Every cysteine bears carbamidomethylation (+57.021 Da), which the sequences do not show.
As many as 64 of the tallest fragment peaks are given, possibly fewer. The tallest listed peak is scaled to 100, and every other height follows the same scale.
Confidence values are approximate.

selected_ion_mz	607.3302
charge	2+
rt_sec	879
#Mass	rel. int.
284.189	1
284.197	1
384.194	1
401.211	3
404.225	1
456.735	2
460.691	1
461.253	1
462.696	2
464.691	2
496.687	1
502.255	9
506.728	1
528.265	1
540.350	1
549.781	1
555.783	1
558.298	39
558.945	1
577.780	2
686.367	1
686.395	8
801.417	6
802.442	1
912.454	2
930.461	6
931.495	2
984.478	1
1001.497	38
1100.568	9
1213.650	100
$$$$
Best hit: LVAEDKPGTGAR
P(correct): 0.99
Chemical formula: C51H88N16O18
Calculated mass: 1212.6463 Da
Mass error: -0.3 ppm
Backbone bonds with an ion: 8 of 11
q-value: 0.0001
From protein: M14 peptidase-family protein (CCNA_01036, A0A0H3C6B8)
Location: 313-324
Protein's organism: Caulobacter vibrioides
Fragment annotation: 404.225 y4, 461.253 y5, 558.298 y6, 686.395 y7, 801.417 y8, 401.211 y8^2, 930.461 y9, 1001.497 y10, 1100.568 y11, 284.197 b3, 528.265 b5, 912.454 y9-H2O, 456.735 y9-H2O^2, 984.478 y10-NH3, 1213.650 precursor

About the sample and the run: Organism: Caulobacter vibrioides NA1000. Sample conditions: strain: NA1000; medium: PYE. Digestion was done with trypsin. Analysis was carried out on timsTOF Pro.